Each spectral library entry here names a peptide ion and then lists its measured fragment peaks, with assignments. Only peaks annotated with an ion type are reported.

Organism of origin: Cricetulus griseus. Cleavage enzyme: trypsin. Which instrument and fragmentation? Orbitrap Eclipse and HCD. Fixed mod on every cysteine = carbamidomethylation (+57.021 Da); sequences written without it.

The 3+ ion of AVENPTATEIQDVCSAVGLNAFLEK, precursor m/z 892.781
171.113/30 b2
226.082/9 internal-EN-H2O
228.134/8 internal-LN
230.060/7 internal-CS-H2O
233.165/9 internal-FL-CO
242.150/7 internal-IQ
243.134/5 internal-EI
244.093/42 internal-EN
248.070/6 internal-CS
258.145/13 y2-H2O
261.160/12 internal-FL
276.156/20 y2
285.156/6 internal-GLN
300.156/18 b3
301.097/19 internal-CSA-H2O
315.167/6 internal-SAVG
319.108/17 internal-CSA
333.156/5 internal-NAF
343.162/13 internal-VEN
353.183/6 internal-EIQ-H2O
356.194/7 internal-GLNA
357.177/20 internal-IQD
371.193/5 internal-EIQ
386.204/6 a4
389.240/27 y3
414.199/36 b4
418.176/7 internal-VCSA
486.223/6 internal-EIQD
500.236/9 internal-PTATE
536.309/31 y4
607.347/21 y5
612.300/18 b6
613.316/7 internal-PTATEI
655.339/5 a7
665.326/12 b7-H2O
666.316/12 b7-NH3
683.337/49 b7
721.390/42 y6
766.375/6 b8-H2O
784.386/23 b8
834.473/34 y7
895.418/11 b9-H2O
913.427/36 b9
990.563/100 y9
1008.501/10 b10-H2O
1026.511/32 b10
1061.600/37 y10
1132.069/7 y21^2
1148.632/68 y11
1154.571/14 b11
1251.590/7 b12-H2O
1269.597/58 b12
1291.647/6 y12-NH3
1308.663/80 y12
1350.660/6 b13-H2O
1351.652/6 b13-H2O+i
1368.665/28 b13
1407.726/6 y13
1522.761/9 y14
1523.761/10 y14+i
How sure: confident

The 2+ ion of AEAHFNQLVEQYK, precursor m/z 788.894
136.076/34 immonium Y
147.113/46 y1
173.092/10 a2
181.108/15 internal-AH-CO
185.165/11 internal-LV-CO
201.087/25 b2
201.123/8 internal-VE-CO
209.104/33 internal-AH
213.160/15 internal-LV
229.119/8 internal-VE
240.098/14 internal-EQ-H2O
258.109/15 internal-EQ
272.125/7 b3
285.135/15 internal-HF
292.166/10 y2-H2O
310.177/67 y2
356.172/7 internal-AHF
357.177/13 internal-VEQ
381.189/57 a4
409.184/61 b4
420.224/17 y3-H2O
421.209/22 y3-NH3
438.235/36 y3
456.222/20 b8^2
528.257/20 a5
549.269/23 y4-H2O
556.253/42 b5
567.279/71 y4
570.280/12 b10^2
653.334/97 y10^2
666.347/36 y5
670.297/19 b6
680.338/16 y11-NH3^2
688.853/70 y11^2
744.365/8 y12-H2O^2
753.374/11 y12^2
779.426/22 y6
779.893/22 prec-H2O^2
780.381/35 prec-NH3^2
781.331/8 b7-NH3
798.354/33 b7
883.442/10 a8
890.463/9 y7-NH3
894.414/8 b8-NH3
907.488/19 y7
911.438/63 b8
982.509/8 a9
993.479/8 b9-NH3
1004.512/8 y8-NH3
1010.506/55 b9
1021.533/81 y8
1139.550/45 b10
1168.601/100 y9
1267.609/34 b11
1305.662/16 y10
1430.667/12 b12
How sure: confident

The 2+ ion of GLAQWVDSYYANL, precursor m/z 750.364
132.102/10 y1
136.076/100 immonium Y
143.118/22 a2
159.092/10 immonium W
171.113/35 b2
186.087/24 internal-AN
200.103/27 internal-AQ
207.113/5 internal-YA-CO
228.134/10 y2-H2O
229.118/38 y2-NH3
235.108/15 internal-YA
242.150/25 b3
246.145/58 y2
286.155/5 internal-WV
299.139/6 internal-YY-CO
300.156/8 y3-NH3
315.146/5 internal-QW
317.182/11 y3
327.134/4 internal-YY
348.119/14 internal-DSY-H2O
349.151/13 internal-YAN
366.130/19 internal-DSY
370.209/17 b4
386.183/8 internal-AQW
401.183/6 internal-WVD
414.167/8 internal-SYY
414.215/6 internal-QWV
463.219/7 y4-NH3
480.245/7 y4
485.205/5 internal-SYYA
512.215/4 internal-YYAN
528.294/12 a5
529.194/15 internal-DSYY
529.243/7 internal-QWVD
539.262/7 b5-NH3
556.289/23 b5
627.362/8 a6
638.330/8 b6-NH3
655.357/23 b6
770.382/7 b7
839.405/5 b8-H2O
857.415/10 b8
1002.468/15 b9-H2O
1020.479/28 b9
1165.536/4 b10-H2O
1183.542/13 b10
1236.563/4 b11-H2O
1254.580/8 b11
How sure: confident

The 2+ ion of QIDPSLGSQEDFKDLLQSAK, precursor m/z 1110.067
157.097/3 internal-PS-CO
167.081/5 internal-PS-H2O
185.092/4 internal-PS
214.155/10 a2
218.150/4 y2
224.139/2 b2-H2O
225.123/6 b2-NH3
242.150/5 b2
280.166/3 internal-PSL-H2O
282.109/4 internal-DPS-H2O
298.176/2 internal-PSL
300.119/4 internal-DPS
305.182/15 y3
339.167/15 b3-H2O
340.151/6 b3-NH3
355.198/2 internal-PSLG
357.177/7 b3
415.231/3 y4-H2O
416.215/5 y4-NH3
433.241/11 y4
437.203/3 b4-NH3
442.229/2 internal-PSLGS
506.225/9 internal-DFKD
523.252/4 b5-H2O
524.237/7 b5-NH3
541.263/3 b5
546.326/8 y5
570.289/2 internal-PSLGSQ
636.336/4 b6-H2O
654.346/4 b6
659.409/10 y6
694.340/2 b7-NH3
711.369/3 b7
754.885/3 y13^2
774.436/11 y7
783.395/8 y14^2
798.403/1 b8
839.937/8 y15^2
874.446/2 y16-H2O^2
883.452/5 y16^2
902.532/6 y8
922.974/10 y17-H2O^2
931.979/100 y17^2
980.486/3 y18-H2O^2
989.493/16 y18^2
1046.037/2 y19^2
1049.600/15 y9
1101.059/24 prec-H2O^2
1101.555/52 prec-NH3^2
1152.518/2 b11-H2O
1164.627/10 y10
1293.669/9 y11
1403.720/2 y12-H2O
1404.699/4 y12-NH3
1421.724/7 y12
1508.758/9 y13
1543.693/3 b14-NH3
1547.773/3 y14-H2O
1548.765/4 y14-NH3
1565.780/31 y14
1656.781/2 b15-NH3
1673.800/2 b15
1678.864/6 y15
1765.895/5 y16
1769.862/2 b16-NH3
1845.922/2 y17-NH3
1862.949/15 y17
1977.975/4 y18
How sure: confident